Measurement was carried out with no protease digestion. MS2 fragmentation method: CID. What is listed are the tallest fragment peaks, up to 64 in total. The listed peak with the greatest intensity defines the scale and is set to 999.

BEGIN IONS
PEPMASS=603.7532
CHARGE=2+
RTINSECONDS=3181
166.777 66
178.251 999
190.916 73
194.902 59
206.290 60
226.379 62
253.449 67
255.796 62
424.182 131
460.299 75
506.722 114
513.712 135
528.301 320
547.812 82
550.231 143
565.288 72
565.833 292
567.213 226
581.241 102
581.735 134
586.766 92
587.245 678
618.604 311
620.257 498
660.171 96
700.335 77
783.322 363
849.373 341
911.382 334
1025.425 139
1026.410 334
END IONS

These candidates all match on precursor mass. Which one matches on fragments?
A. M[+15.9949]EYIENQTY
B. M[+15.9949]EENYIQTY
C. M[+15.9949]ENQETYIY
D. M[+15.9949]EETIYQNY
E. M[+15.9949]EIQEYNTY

The answer is D.

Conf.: 0.99
Fragment annotation:
mz,ion
424.18,y(3)
587.25,y(4)
620.26,b(5)
700.34,y(5)
783.32,b(6)
911.38,b(7)
1025.43,b(8)